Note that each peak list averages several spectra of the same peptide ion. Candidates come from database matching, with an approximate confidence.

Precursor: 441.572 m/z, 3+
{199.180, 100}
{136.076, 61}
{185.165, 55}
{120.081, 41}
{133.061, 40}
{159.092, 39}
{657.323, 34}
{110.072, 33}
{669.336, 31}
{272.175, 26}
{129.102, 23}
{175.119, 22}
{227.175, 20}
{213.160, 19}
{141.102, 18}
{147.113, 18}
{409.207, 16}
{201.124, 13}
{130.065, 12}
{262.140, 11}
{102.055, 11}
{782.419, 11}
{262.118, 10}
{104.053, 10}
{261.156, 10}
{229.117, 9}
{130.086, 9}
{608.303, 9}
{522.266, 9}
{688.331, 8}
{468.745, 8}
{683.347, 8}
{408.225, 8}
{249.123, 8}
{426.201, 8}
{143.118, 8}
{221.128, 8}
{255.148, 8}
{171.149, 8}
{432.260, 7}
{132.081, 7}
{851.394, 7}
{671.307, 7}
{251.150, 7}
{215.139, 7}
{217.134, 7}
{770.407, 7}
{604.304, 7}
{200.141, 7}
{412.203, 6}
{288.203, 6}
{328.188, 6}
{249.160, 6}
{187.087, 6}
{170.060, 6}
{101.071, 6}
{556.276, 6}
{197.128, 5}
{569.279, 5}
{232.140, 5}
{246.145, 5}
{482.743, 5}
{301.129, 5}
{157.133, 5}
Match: LLWLNHHYIN
Match confidence: 99%
Not ruled out: n/a
Modifications: none
Formula: C64H91N17O14
Monoisotopic mass: 1321.6931 Da
Intensity explained: 34%
Backbone bonds with an ion: 4 of 9
Protein: Glutamate--tRNA ligase (gltX, P04805)
Residues: 303-312
Organism: Escherichia coli
Annotated peaks: y1 +N 133.061; y2 +I 246.145; y3 +Y 409.207; b2 +LL 227.175; y2-17 229.117; a2 199.180; immonium H 110.072; immonium Y 136.076; immonium W 159.092

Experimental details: Organism: Escherichia coli. Fragmentation type: HCD.